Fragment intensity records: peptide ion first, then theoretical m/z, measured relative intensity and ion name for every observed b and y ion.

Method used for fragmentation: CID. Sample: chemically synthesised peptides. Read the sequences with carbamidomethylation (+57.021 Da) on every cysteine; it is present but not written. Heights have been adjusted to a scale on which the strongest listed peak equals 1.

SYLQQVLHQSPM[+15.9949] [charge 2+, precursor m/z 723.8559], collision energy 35
251.103 / 0.03 "b2", 263.106 / 0.41 "y2", 350.138 / 0.04 "y3"
364.187 / 0.03 "b3", 414.208 / 0.01 "y7²⁺", 478.197 / 0.04 "y4"
478.237 / 0.04 "y8²⁺", 485.261 / 0.04 "b8²⁺", 492.245 / 0.03 "b4"
542.266 / 0.03 "y9²⁺", 549.291 / 0.01 "b9²⁺", 592.807 / 0.05 "b10²⁺"
598.808 / 0.07 "y10²⁺", 615.255 / 0.18 "y5", 620.304 / 0.07 "b5"
641.333 / 0.10 "b11²⁺", 680.340 / 0.04 "y11²⁺", 728.340 / 0.01 "y6"
827.408 / 0.10 "y7", 832.456 / 0.10 "b7", 955.467 / 0.08 "y8"
969.515 / 0.09 "b8", 1083.525 / 0.03 "y9", 1097.574 / 0.09 "b9"
1184.606 / 1.00 "b10", 1196.609 / 0.01 "y10", 1281.659 / 0.04 "b11"

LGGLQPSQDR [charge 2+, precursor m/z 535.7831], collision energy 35
171.113 / 0.01 "b2", 175.119 / 0.01 "y1", 228.134 / 0.06 "b3"
290.146 / 0.01 "y2", 301.648 / 0.01 "y5²⁺", 341.218 / 0.08 "b4"
365.678 / 0.02 "y6²⁺", 418.204 / 0.01 "y3", 422.220 / 0.01 "y7²⁺"
450.730 / 0.04 "y8²⁺", 469.277 / 0.30 "b5", 479.241 / 0.03 "y9²⁺"
505.237 / 0.02 "y4", 566.330 / 0.01 "b6", 602.289 / 1.00 "y5"
653.362 / 0.01 "b7", 730.348 / 0.24 "y6", 781.420 / 0.01 "b8"
843.432 / 0.01 "y7", 896.447 / 0.01 "b9", 900.453 / 0.02 "y8"
957.475 / 0.02 "y9"

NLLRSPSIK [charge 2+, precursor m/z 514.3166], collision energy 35
147.113 / 0.03 "y1", 228.134 / 0.10 "b2", 249.163 / 0.01 "b4²⁺"
260.197 / 0.07 "y2", 266.160 / 0.01 "y5²⁺", 292.679 / 0.01 "b5²⁺"
341.206 / 0.06 "b6²⁺", 341.218 / 0.06 "b3", 344.211 / 0.01 "y6²⁺"
347.229 / 0.02 "y3", 384.722 / 0.02 "b7²⁺", 400.753 / 0.17 "y7²⁺"
441.264 / 0.03 "b8²⁺", 444.282 / 0.09 "y4", 457.295 / 0.15 "y8²⁺"
497.319 / 0.35 "b4", 531.314 / 0.07 "y5", 584.352 / 0.11 "b5"
681.404 / 0.02 "b6", 687.415 / 0.19 "y6", 768.436 / 0.39 "b7"
800.499 / 0.49 "y7", 881.520 / 1.00 "b8", 913.583 / 0.02 "y8"

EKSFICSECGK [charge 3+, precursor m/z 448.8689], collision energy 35
129.576 / 0.01 "b2²⁺", 147.113 / 0.01 "y1", 173.092 / 0.01 "b3²⁺"
204.134 / 0.02 "y2", 247.107 / 0.03 "y4²⁺", 258.145 / 0.03 "b2"
290.623 / 0.11 "y5²⁺", 303.168 / 0.05 "b5²⁺", 345.177 / 0.01 "b3"
364.165 / 0.10 "y3", 370.639 / 0.92 "y6²⁺", 383.184 / 0.09 "b6²⁺"
427.181 / 0.11 "y7²⁺", 491.221 / 0.02 "b8²⁺", 492.245 / 0.02 "b4"
493.208 / 0.16 "y4", 500.715 / 0.02 "y8²⁺", 544.231 / 0.05 "y9²⁺"
580.240 / 1.00 "y5", 599.747 / 0.02 "b10²⁺", 605.329 / 0.07 "b5"
608.278 / 0.03 "y10²⁺", 740.270 / 0.36 "y6", 765.360 / 0.01 "b6"
852.392 / 0.01 "b7", 853.354 / 0.01 "y7", 981.435 / 0.01 "b8"
1000.423 / 0.01 "y8"

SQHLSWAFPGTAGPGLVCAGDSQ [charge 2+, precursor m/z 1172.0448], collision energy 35
353.157 / 0.01 "b3", 406.157 / 0.01 "y4", 466.241 / 0.01 "b4"
477.194 / 0.02 "y5", 553.273 / 0.02 "b5", 606.793 / 0.01 "b11²⁺"
637.225 / 0.07 "y6", 642.312 / 0.01 "b12²⁺", 719.349 / 0.01 "b14²⁺"
736.293 / 0.04 "y7", 739.352 / 0.05 "b6", 810.389 / 0.15 "b7"
849.377 / 0.01 "y8", 853.936 / 0.01 "b17²⁺", 906.399 / 0.02 "y9"
957.458 / 0.88 "b8", 969.470 / 0.03 "b19²⁺", 997.981 / 0.02 "b20²⁺"
1003.451 / 0.13 "y10", 1054.510 / 0.05 "b9", 1055.494 / 0.08 "b21²⁺"
1060.473 / 0.30 "y11", 1064.500 / 0.01 "y21²⁺", 1099.010 / 0.05 "b22²⁺"
1111.532 / 0.03 "b10", 1128.529 / 0.03 "y22²⁺", 1131.510 / 0.09 "y12"
1212.580 / 0.03 "b11", 1232.558 / 0.02 "y13", 1283.617 / 0.22 "b12"
1289.579 / 0.03 "y14", 1340.638 / 0.11 "b13", 1386.632 / 1.00 "y15"
1533.700 / 0.21 "y16", 1604.737 / 0.05 "y17", 1607.797 / 0.09 "b16"
1706.865 / 0.16 "b17", 1790.817 / 0.04 "y18", 1866.896 / 0.03 "b18"
1877.849 / 0.01 "y19", 1937.933 / 0.03 "b19", 1990.933 / 0.01 "y20"

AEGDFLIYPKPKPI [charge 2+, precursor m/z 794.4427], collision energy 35
229.155 / 0.04 "y2", 258.108 / 0.01 "b3", 357.250 / 0.01 "y3"
373.135 / 0.05 "b4", 454.302 / 0.12 "y4", 478.302 / 0.01 "y8²⁺"
520.204 / 0.03 "b5", 534.844 / 0.01 "y9²⁺", 567.795 / 0.01 "b10²⁺"
582.397 / 0.11 "y5", 608.379 / 0.12 "y10²⁺", 616.322 / 0.01 "b11²⁺"
633.288 / 0.16 "b6", 665.892 / 0.02 "y11²⁺", 679.450 / 0.62 "y6"
680.369 / 0.15 "b12²⁺", 694.403 / 0.18 "y12²⁺", 746.372 / 0.24 "b7"
758.924 / 0.01 "y13²⁺", 842.513 / 1.00 "y7", 909.435 / 0.18 "b8"
955.598 / 0.45 "y8", 1006.488 / 0.01 "b9", 1068.682 / 0.17 "y9"
1134.583 / 0.04 "b10", 1215.750 / 0.05 "y10", 1231.636 / 0.01 "b11"
1330.777 / 0.01 "y11", 1359.731 / 0.25 "b12", 1387.798 / 0.02 "y12"

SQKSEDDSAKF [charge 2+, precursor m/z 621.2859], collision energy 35
216.098 / 0.19 "b2", 284.142 / 0.01 "y5²⁺", 294.181 / 0.15 "y2"
338.151 / 0.01 "b6²⁺", 344.193 / 0.07 "b3", 365.218 / 0.04 "y3"
395.664 / 0.02 "b7²⁺", 431.225 / 0.07 "b4", 439.180 / 0.06 "b8²⁺"
452.250 / 0.31 "y4", 474.699 / 0.03 "b9²⁺", 513.741 / 0.56 "y9²⁺"
538.746 / 1.00 "b10²⁺", 560.267 / 0.10 "b5", 567.277 / 0.46 "y5"
675.294 / 0.38 "b6", 682.304 / 0.15 "y6", 790.321 / 0.32 "b7"
811.347 / 0.15 "y7", 877.353 / 0.10 "b8", 898.379 / 0.61 "y8"
948.391 / 0.70 "b9", 1026.474 / 0.41 "y9", 1076.485 / 0.09 "b10"

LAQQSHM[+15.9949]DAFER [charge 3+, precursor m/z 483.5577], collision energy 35
175.119 / 0.02 "y1", 185.128 / 0.15 "b2", 226.119 / 0.01 "y3²⁺"
261.637 / 0.01 "y4²⁺", 304.162 / 0.03 "y2", 313.187 / 0.04 "b3"
319.151 / 0.01 "y5²⁺", 333.172 / 0.01 "b6²⁺", 392.668 / 0.04 "y6²⁺"
406.690 / 0.05 "b7²⁺", 441.246 / 0.05 "b4", 451.230 / 0.13 "y3"
461.198 / 0.14 "y7²⁺", 499.722 / 0.07 "b9²⁺", 504.714 / 0.27 "y8²⁺"
522.267 / 0.07 "y4", 528.278 / 0.03 "b5", 568.743 / 0.28 "y9²⁺"
573.256 / 0.01 "b10²⁺", 632.772 / 1.00 "y10²⁺", 637.294 / 0.05 "y5"
665.337 / 0.02 "b6", 668.291 / 0.41 "y11²⁺", 784.329 / 0.02 "y6"
812.372 / 0.01 "b7", 921.388 / 0.01 "y7", 998.436 / 0.01 "b9"
1008.420 / 0.01 "y8", 1264.537 / 0.01 "y10"

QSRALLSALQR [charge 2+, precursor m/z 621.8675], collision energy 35
175.119 / 0.06 "y1", 216.098 / 0.02 "b2", 303.178 / 0.13 "y2"
335.206 / 0.02 "b6²⁺", 344.211 / 0.04 "y6²⁺", 372.199 / 0.19 "b3"
378.722 / 0.03 "b7²⁺", 400.753 / 0.08 "y7²⁺", 414.240 / 0.04 "b8²⁺"
416.262 / 0.13 "y3", 436.272 / 0.05 "y8²⁺", 443.236 / 0.09 "b4"
470.782 / 0.07 "b9²⁺", 487.299 / 0.26 "y4", 514.322 / 0.18 "y9²⁺"
534.812 / 0.06 "b10²⁺", 556.320 / 0.32 "b5", 557.838 / 0.39 "y10²⁺"
574.331 / 1.00 "y5", 669.404 / 0.31 "b6", 687.415 / 0.77 "y6"
756.436 / 0.15 "b7", 800.499 / 0.45 "y7", 827.473 / 0.54 "b8"
871.536 / 0.87 "y8", 940.557 / 0.61 "b9", 1027.637 / 0.06 "y9"
1068.616 / 0.80 "b10", 1114.669 / 0.06 "y10"

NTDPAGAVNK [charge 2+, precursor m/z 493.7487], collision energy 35
147.113 / 0.01 "y1", 216.098 / 0.52 "b2", 261.156 / 0.05 "y2"
280.164 / 0.01 "y6²⁺", 328.690 / 0.12 "y7²⁺", 331.125 / 0.20 "b3"
360.224 / 0.06 "y3", 386.203 / 0.05 "y8²⁺", 428.178 / 0.02 "b4"
431.261 / 0.01 "y4", 436.727 / 0.08 "y9²⁺", 488.283 / 0.04 "y5"
499.215 / 0.01 "b5", 556.236 / 0.01 "b6", 559.320 / 0.03 "y6"
627.273 / 0.06 "b7", 656.373 / 1.00 "y7", 726.342 / 0.05 "b8"
771.400 / 0.69 "y8", 840.385 / 0.02 "b9", 872.447 / 0.01 "y9"

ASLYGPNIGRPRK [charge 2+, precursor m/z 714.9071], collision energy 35
272.160 / 0.31 "b3", 303.214 / 0.01 "y2", 400.267 / 0.36 "y3"
435.224 / 0.06 "b4", 469.288 / 0.13 "y8²⁺", 492.245 / 0.05 "b5"
497.799 / 0.27 "y9²⁺", 515.277 / 0.21 "b10²⁺", 556.368 / 0.05 "y4"
563.804 / 0.09 "b11²⁺", 579.331 / 0.24 "y10²⁺", 589.298 / 0.05 "b6"
613.389 / 0.07 "y5", 635.873 / 0.17 "y11²⁺", 641.854 / 1.00 "b12²⁺"
679.389 / 0.23 "y12²⁺", 703.341 / 0.09 "b7", 726.473 / 0.04 "y6"
816.425 / 0.08 "b8", 840.516 / 0.02 "y7", 873.446 / 0.02 "b9"
937.569 / 0.07 "y8", 994.590 / 0.14 "y9", 1029.548 / 0.77 "b10"
1126.600 / 0.05 "b11", 1157.654 / 0.04 "y10", 1282.702 / 0.04 "b12"

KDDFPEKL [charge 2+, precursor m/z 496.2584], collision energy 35
244.129 / 0.13 "b2", 253.616 / 0.01 "b4²⁺", 260.197 / 0.22 "y2"
302.142 / 0.01 "b5²⁺", 317.184 / 0.01 "y5²⁺", 359.156 / 0.40 "b3"
366.664 / 0.01 "b6²⁺", 389.239 / 0.03 "y3", 430.711 / 0.06 "b7²⁺"
486.292 / 0.36 "y4", 506.225 / 0.21 "b4", 603.277 / 0.04 "b5"
633.361 / 0.67 "y5", 732.320 / 1.00 "b6", 748.388 / 0.22 "y6"
860.415 / 0.32 "b7", 863.415 / 0.55 "y7"

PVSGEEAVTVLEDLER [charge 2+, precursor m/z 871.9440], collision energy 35
284.160 / 0.03 "b3", 304.162 / 0.02 "y2", 341.182 / 0.02 "b4"
417.246 / 0.11 "y3", 470.225 / 0.12 "b5", 487.761 / 0.01 "y8²⁺"
532.273 / 0.19 "y4", 537.295 / 0.02 "y9²⁺", 599.267 / 0.12 "b6"
661.315 / 0.30 "y5", 670.304 / 0.24 "b7", 701.857 / 0.01 "y12²⁺"
730.367 / 0.01 "y13²⁺", 769.373 / 0.37 "b8", 773.883 / 0.06 "y14²⁺"
774.399 / 0.63 "y6", 823.418 / 0.04 "y15²⁺", 969.489 / 0.05 "b10"
974.515 / 1.00 "y8", 1073.584 / 0.41 "y9", 1082.573 / 0.08 "b11"
1144.621 / 0.33 "y10", 1211.615 / 0.05 "b12", 1273.663 / 0.23 "y11"
1326.642 / 0.13 "b13", 1402.706 / 0.04 "y12", 1439.726 / 0.08 "b14"
1459.728 / 0.10 "y13", 1546.760 / 0.29 "y14", 1568.769 / 0.09 "b15"
1645.828 / 0.01 "y15"

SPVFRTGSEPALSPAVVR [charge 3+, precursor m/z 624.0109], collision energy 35
175.119 / 0.01 "y1", 185.092 / 0.02 "b2", 187.132 / 0.01 "y3²⁺"
222.650 / 0.01 "y4²⁺", 271.176 / 0.18 "y5²⁺", 274.187 / 0.02 "y2"
284.160 / 0.04 "b3", 294.169 / 0.01 "b5²⁺", 314.692 / 0.07 "y6²⁺"
371.235 / 0.02 "y7²⁺", 373.203 / 0.05 "b7²⁺", 373.256 / 0.05 "y3"
416.719 / 0.01 "b8²⁺", 431.229 / 0.05 "b4", 444.293 / 0.08 "y4"
455.279 / 1.00 "y9²⁺", 481.241 / 0.35 "b9²⁺", 529.767 / 0.18 "b10²⁺"
541.346 / 0.83 "y5", 563.317 / 0.07 "y11²⁺", 565.285 / 0.60 "b11²⁺"
587.330 / 0.08 "b5", 591.828 / 0.06 "y12²⁺", 628.378 / 0.09 "y6"
642.351 / 0.04 "y13²⁺", 665.344 / 0.63 "b13²⁺", 688.378 / 0.02 "b6"
713.870 / 0.01 "b14²⁺", 720.402 / 0.14 "y14²⁺", 741.462 / 0.42 "y7"
745.399 / 0.04 "b7", 749.388 / 0.03 "b15²⁺", 793.936 / 0.35 "y15²⁺"
798.923 / 0.03 "b16²⁺", 812.499 / 0.13 "y8", 832.431 / 0.23 "b8"
843.470 / 0.29 "y16²⁺", 848.457 / 0.07 "b17²⁺", 909.552 / 0.27 "y9"
961.474 / 0.66 "b9", 1038.594 / 0.02 "y10", 1058.526 / 0.01 "b10"
1125.626 / 0.01 "y11", 1129.564 / 0.06 "b11", 1182.648 / 0.01 "y12"
1242.648 / 0.04 "b12", 1329.680 / 0.03 "b13"